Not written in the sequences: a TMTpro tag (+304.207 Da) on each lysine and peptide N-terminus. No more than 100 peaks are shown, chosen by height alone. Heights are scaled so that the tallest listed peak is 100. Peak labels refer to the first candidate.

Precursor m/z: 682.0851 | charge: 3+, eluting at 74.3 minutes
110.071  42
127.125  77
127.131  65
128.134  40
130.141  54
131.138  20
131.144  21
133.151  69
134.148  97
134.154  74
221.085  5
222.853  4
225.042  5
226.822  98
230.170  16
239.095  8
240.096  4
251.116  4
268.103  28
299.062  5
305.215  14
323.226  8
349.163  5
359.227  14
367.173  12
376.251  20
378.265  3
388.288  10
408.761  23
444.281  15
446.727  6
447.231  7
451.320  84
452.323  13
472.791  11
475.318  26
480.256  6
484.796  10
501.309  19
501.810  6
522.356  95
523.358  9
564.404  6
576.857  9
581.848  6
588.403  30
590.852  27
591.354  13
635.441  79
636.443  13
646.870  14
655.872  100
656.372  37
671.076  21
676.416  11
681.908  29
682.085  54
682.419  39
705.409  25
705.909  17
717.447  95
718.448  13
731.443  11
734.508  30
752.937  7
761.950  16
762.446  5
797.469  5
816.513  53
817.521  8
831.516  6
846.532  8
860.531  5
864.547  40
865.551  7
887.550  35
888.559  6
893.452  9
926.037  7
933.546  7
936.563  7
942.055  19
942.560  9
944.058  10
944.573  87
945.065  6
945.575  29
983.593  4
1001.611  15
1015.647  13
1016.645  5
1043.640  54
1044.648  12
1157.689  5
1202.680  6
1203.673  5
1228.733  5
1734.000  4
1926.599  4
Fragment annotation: none
Shortlist: no peptide assigned

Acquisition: The enzyme used for digestion was trypsin. The mass spectrometer was Orbitrap Fusion Lumos.